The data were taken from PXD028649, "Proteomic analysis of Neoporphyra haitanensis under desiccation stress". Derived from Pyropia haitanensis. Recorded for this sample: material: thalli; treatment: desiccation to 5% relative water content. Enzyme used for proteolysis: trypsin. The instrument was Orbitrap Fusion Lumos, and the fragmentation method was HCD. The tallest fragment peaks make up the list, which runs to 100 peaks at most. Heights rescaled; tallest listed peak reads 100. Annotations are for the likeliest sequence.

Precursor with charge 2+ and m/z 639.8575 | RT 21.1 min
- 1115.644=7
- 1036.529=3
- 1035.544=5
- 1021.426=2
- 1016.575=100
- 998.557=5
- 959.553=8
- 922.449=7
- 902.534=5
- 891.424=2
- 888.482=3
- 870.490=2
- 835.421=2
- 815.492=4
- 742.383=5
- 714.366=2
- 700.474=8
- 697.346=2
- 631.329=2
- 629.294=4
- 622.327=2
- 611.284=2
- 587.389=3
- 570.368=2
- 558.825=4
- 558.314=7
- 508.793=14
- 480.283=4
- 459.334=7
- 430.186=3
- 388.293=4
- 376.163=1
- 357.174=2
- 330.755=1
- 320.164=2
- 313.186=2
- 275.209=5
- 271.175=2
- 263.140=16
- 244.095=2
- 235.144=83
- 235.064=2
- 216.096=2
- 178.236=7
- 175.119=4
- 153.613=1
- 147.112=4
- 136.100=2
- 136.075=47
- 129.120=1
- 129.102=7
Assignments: y(1) at 147.112, y(2) at 275.209, y(3) at 388.293, y(4) at 459.334, y(5) at 587.389, y(6) at 700.474, y(8) at 902.534, y(9) at 959.553, y(9)++ at 480.283, y(10) at 1016.575, y(10)++ at 508.793, y(11) at 1115.644, b(2) at 263.140, b(3) at 320.164, b(9) at 891.424, y(1)-H2O at 129.102, y(5)-NH3 at 570.368, y(10)-H2O at 998.557, a(2) at 235.144, internal-LQA at 313.186, immonium Y at 136.075
Sequences that fit:
1. YVGGSDLQALKK: 0.99
Elemental formula: C57H95N15O18
Backbone bonds with an ion: 10 of 11
Measured neutral mass: 1277.700 Da
Termini: one end was not made by the enzyme